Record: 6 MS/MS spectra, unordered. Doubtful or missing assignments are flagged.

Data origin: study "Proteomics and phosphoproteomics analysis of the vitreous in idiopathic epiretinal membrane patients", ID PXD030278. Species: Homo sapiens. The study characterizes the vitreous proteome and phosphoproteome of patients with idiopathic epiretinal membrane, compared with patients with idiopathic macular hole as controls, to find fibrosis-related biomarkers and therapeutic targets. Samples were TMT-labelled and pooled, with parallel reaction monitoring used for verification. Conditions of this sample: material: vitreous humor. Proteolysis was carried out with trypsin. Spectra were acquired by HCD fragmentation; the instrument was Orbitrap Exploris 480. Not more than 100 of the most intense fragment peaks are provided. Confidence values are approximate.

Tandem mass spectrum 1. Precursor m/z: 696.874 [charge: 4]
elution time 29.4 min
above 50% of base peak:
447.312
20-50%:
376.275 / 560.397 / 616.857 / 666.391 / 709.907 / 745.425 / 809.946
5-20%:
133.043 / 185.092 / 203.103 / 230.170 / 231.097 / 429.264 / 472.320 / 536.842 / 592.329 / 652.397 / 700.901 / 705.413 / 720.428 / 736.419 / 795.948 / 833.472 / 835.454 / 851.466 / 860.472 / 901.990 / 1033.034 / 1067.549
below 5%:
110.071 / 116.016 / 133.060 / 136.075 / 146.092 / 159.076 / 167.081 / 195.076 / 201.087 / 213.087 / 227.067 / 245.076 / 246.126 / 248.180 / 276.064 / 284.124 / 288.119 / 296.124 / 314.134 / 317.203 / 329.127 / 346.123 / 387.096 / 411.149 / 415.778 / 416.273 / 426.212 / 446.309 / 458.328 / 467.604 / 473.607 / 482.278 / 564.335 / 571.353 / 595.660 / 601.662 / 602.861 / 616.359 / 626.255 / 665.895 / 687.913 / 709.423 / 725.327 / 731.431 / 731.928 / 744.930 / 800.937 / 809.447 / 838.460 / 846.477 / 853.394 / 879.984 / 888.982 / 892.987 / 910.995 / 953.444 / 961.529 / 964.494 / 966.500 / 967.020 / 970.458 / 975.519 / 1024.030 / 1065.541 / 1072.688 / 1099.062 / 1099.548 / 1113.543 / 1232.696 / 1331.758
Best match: (tmt)-SVGK(tmt)IEC(cam)VSAETTEDC(cam)IAK(tmt), very high, 99%
Observed mass: 2783.467 Da
Ion assignments: 133.04 = imm C(cam), 159.08 = int. SA, 185.09 = int. TT-H2O, 201.09 = int. AE, 203.10 = int. TT, 213.09 = int. ET-H2O, 227.07 = int. ED-H2O, 230.17 = intact tag, 231.10 = int. ET, 245.08 = int. ED, 276.06 = int. DC(cam), 288.12 = int. SAE, 317.20 = b1, 346.12 = int. TED, 376.28 = y1, 415.78 = b4++, 416.27 = b2, 447.31 = y2, 472.32 = b5++, 536.84 = b6++, 560.40 = y3, 616.86 = b7++, 666.39 = b8++, 700.90 = b9-H2O++, 709.91 = b9++, 720.43 = y4, 736.42 = b10-H2O++, 745.43 = b10++, 800.94 = b11-H2O++, 809.95 = b11++, 835.45 = y5, 851.47 = b12-H2O++, 860.47 = b12++, 901.99 = b13-H2O++, 911.00 = b13++, 964.49 = y6, 975.52 = b14++, 1024.03 = b15-H2O++, 1033.03 = b15++, 1065.54 = y7, 1232.70 = b7

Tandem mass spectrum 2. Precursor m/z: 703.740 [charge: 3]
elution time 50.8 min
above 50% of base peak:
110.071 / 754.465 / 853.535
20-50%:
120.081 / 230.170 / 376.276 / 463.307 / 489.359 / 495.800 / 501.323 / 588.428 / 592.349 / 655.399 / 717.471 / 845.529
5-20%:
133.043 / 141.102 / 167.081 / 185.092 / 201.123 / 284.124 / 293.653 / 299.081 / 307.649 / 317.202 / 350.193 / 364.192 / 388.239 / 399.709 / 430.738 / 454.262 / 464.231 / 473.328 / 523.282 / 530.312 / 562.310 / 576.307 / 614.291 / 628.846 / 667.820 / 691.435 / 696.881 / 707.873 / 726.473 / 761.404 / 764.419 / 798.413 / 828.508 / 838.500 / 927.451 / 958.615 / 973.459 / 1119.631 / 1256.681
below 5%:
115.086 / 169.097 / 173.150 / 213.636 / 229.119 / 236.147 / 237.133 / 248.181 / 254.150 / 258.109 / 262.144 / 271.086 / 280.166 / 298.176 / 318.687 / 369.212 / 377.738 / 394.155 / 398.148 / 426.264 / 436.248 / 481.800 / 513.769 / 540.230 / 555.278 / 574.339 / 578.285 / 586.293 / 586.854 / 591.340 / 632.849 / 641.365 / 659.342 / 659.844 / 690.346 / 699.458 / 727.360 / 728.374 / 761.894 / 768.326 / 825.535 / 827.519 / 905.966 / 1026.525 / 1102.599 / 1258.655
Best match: no peptide assigned
Observed mass: 2108.198 Da

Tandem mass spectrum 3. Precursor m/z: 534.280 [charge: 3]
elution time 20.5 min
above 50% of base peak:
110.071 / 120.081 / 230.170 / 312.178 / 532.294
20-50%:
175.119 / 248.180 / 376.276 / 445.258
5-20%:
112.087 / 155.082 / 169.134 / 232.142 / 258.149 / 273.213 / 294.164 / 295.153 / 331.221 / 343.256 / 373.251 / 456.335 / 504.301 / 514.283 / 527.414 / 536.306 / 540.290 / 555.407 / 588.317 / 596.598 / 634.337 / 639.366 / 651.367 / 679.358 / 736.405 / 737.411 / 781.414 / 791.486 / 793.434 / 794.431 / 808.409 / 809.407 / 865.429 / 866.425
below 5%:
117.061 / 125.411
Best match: (tmt)-TNSFEGPVLDHR, very high, 99%
Observed mass: 1599.818 Da
Ion assignments: 110.07 = imm H, 112.09 = imm R-NH3, 120.08 = imm F, 155.08 = int. GP, 175.12 = y1, 230.17 = intact tag, 295.15 = y2-NH3, 312.18 = y2, 331.22 = b1, 445.26 = b2, 504.30 = a3, 514.28 = b3-H2O, 532.29 = b3, 540.29 = y4, 639.37 = y5, 651.37 = a4, 679.36 = b4, 736.41 = y6, 793.43 = y7, 808.41 = b5, 865.43 = b6

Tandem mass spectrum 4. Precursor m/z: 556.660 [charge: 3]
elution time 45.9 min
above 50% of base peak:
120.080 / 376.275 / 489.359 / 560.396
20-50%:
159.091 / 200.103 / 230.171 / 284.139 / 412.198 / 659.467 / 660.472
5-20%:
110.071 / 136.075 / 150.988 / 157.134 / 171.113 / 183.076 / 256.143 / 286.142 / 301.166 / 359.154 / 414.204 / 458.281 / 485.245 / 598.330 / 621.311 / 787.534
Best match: AQLGDLPWQVAIK(tmt), very high, 99%
Observed mass: 1666.958 Da
Ion assignments: 159.09 = imm W, 171.11 = int. LG, 183.08 = b2-NH3, 200.10 = b2, 230.17 = intact tag, 256.14 = int. PW-CO, 284.14 = int. PW, 286.14 = int. LGD, 376.28 = y1, 412.20 = int. PWQ, 485.25 = b5, 489.36 = y2, 560.40 = y3, 598.33 = b6, 659.47 = y4, 787.53 = y5

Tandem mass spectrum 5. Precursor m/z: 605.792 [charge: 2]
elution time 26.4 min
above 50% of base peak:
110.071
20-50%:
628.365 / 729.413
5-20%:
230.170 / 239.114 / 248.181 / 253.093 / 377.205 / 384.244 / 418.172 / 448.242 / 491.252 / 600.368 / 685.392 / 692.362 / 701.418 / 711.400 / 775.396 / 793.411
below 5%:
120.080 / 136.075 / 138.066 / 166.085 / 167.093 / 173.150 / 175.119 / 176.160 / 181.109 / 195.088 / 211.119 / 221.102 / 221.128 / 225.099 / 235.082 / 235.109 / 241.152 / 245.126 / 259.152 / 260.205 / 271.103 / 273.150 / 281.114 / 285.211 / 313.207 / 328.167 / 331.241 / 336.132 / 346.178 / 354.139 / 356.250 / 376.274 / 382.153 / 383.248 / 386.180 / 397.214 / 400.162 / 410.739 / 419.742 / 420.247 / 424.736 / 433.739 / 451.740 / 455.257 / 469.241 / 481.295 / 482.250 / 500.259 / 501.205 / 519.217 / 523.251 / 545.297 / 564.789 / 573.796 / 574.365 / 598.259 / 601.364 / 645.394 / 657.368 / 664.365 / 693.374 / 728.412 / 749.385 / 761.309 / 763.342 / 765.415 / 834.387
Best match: (tmt)-M(ox)APFTHDF, very high, 99%
Observed mass: 1209.569 Da
Ion assignments: 110.07 = imm H, 120.08 = imm F, 166.09 = y1, 230.17 = intact tag, 281.11 = y2, 328.17 = int. PFT-H2O, 336.13 = int. THD-H2O, 346.18 = int. PFT, 354.14 = int. THD, 377.21 = b1, 384.24 = b2-CH4SO, 386.18 = int. FTH, 400.16 = y3-H2O, 418.17 = y3, 420.25 = a2, 448.24 = b2, 481.30 = b3-CH4SO, 501.21 = y4-H2O, 519.22 = y4, 523.25 = b7++, 545.30 = b3, 573.80 = precursor-CH4SO++, 598.26 = int. PFTHD, 628.37 = b4-CH4SO, 664.37 = a4, 692.36 = b4, 729.41 = b5-CH4SO, 763.34 = y6, 765.42 = a5, 775.40 = b5-H2O, 793.41 = b5, 834.39 = y7

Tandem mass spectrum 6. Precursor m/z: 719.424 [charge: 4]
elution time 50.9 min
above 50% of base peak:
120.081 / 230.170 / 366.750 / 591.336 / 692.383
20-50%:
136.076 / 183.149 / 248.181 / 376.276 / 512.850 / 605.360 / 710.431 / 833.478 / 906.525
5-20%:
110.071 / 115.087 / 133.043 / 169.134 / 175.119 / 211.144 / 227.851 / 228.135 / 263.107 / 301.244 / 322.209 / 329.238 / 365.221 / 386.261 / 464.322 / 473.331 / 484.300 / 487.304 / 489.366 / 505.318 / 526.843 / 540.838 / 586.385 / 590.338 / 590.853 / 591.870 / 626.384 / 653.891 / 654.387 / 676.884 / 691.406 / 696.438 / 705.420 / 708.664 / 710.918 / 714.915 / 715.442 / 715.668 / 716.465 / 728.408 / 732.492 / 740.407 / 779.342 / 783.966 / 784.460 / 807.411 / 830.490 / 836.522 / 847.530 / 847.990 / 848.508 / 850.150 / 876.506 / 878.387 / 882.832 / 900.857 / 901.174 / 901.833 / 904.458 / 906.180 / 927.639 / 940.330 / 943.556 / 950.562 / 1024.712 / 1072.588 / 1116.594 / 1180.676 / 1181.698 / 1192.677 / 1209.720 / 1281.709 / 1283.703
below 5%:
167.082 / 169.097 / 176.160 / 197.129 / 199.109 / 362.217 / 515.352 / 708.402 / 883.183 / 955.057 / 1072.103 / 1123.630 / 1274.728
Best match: (tmt)-VGTRPINLEPIFQGYIDSLK(tmt)R, very high, 99%
Observed mass: 2873.667 Da
Ion assignments: 120.08 = imm F, 136.08 = imm Y, 175.12 = y1, 230.17 = intact tag, 301.24 = a1, 322.21 = b4++, 329.24 = b1, 362.22 = b5-NH3++, 366.75 = y4++, 386.26 = b2, 484.30 = b7++, 487.30 = b3, 515.35 = y2-NH3, 540.84 = b8++, 590.85 = y8++, 605.36 = b9++, 626.38 = b4-NH3, 653.89 = b10++, 654.39 = b10++ isotope, 710.43 = b11++, 714.92 = precursor-H2O++++, 728.41 = y10++, 732.49 = y4, 783.97 = b12++, 830.49 = y19+++, 833.48 = y12++, 836.52 = b6-NH3, 847.53 = y5, 847.99 = b13++, 876.51 = b14++, 900.86 = b20+++, 950.56 = b7-NH3, 1072.10 = b17++, 1180.68 = y8, 1192.68 = b9-NH3, 1209.72 = b9